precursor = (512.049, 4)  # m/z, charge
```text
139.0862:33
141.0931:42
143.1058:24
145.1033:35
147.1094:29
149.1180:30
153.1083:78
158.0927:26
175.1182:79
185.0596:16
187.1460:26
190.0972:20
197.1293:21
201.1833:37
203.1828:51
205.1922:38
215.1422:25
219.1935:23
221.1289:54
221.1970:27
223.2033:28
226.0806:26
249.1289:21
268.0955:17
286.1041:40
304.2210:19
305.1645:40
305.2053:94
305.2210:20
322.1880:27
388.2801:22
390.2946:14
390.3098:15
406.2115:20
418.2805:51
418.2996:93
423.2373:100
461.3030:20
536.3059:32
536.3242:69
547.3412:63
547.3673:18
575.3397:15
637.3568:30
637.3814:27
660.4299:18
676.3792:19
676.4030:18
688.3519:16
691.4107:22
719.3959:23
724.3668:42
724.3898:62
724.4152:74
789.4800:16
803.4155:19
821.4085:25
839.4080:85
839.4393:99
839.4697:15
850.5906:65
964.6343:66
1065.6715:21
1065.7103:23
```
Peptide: [iTRAQ8plex]-IK[iTRAQ8plex]NEIDSTLTFR (almost certain)
Modified residues: an iTRAQ 8-plex tag on the N-terminus and an iTRAQ 8-plex tag on K2 | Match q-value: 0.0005 | Protein match: Succinate dehydrogenase [ubiquinone] iron-sulfur subunit, mitochondrial (SDHB, A0ABI7ZAK4) | Position in protein: 80-91 | Organism: Felis catus
Assigned peaks:
```text
139.0862:33 <?>
141.0931:42 <?>
143.1058:24 <?>
145.1033:35 <?>
147.1094:29 <?>
149.1180:30 <?>
153.1083:78 <?>
158.0927:26 <y1-NH3>
175.1182:79 <y1>
185.0596:16 <?>
187.1460:26 <?>
190.0972:20 <?>
197.1293:21 <?>
201.1833:37 <?>
203.1828:51 <?>
205.1922:38 <?>
215.1422:25 <?>
219.1935:23 <?>
221.1289:54 <?>
221.1970:27 <?>
223.2033:28 <?>
226.0806:26 <?>
249.1289:21 <?>
268.0955:17 <?>
286.1041:40 <?>
304.2210:19 <?>
305.1645:40 <y2-NH3>
305.2053:94 <?>
305.2210:20 <?>
322.1880:27 <y2>
388.2801:22 <?>
390.2946:14 <a1>
390.3098:15 <?>
406.2115:20 <y3-NH3>
418.2805:51 <?>
418.2996:93 <b1>
423.2373:100 <y3>
461.3030:20 <?>
536.3059:32 <?>
536.3242:69 <y4>
547.3412:63 <b4^2>
547.3673:18 <?>
575.3397:15 <?>
637.3568:30 <y5>
637.3814:27 <?>
660.4299:18 <?>
676.3792:19 <?>
676.4030:18 <?>
688.3519:16 <?>
691.4107:22 <?>
719.3959:23 <?>
724.3668:42 <?>
724.3898:62 <y6>
724.4152:74 <?>
789.4800:16 <?>
803.4155:19 <?>
821.4085:25 <y7-H2O>
839.4080:85 <?>
839.4393:99 <y7>
839.4697:15 <?>
850.5906:65 <b2>
964.6343:66 <b3>
1065.6715:21 <?>
1065.7103:23 <?>
```

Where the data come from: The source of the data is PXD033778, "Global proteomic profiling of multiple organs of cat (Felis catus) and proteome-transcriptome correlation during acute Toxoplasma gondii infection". In terms of species, the sample is from Felis catus. Experimental condition: time: 7 days post-infection. Peptides were produced with trypsin as the protease. Spectra from TripleTOF 5600.